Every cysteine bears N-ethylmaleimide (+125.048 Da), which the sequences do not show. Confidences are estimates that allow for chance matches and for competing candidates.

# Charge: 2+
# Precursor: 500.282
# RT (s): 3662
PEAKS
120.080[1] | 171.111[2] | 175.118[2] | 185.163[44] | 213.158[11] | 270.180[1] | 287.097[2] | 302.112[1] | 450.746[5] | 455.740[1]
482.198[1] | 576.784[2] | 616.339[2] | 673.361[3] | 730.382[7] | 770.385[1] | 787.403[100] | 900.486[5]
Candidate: VIGGGDGGVLR (prob. 99%)
Theoretical neutral mass: 998.5509 Da
Bonds covered: 6 of 10
Precursor neutral mass: 998.549 Da
Explained peaks: 175.118 is y_1 | 616.339 is y_6 | 673.361 is y_7 | 730.382 is y_8 | 787.403 is y_9 | 900.486 is y_10 | 450.746 is y_10++ | 213.158 is b_2 | 270.180 is b_3 | 185.163 is a_2 | 171.111 is internal-IG | 287.097 is internal-GGGD

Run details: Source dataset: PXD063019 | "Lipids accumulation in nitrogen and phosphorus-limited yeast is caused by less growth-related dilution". Species in the dataset: Yarrowia lipolytica and Rhodotorula toruloides. Sample details: strain: IFO0880; material: cells; method: label-free data-dependent acquisition, Orbitrap Fusion Lumos. Digestion enzyme: trypsin. The method of fragmentation was HCD.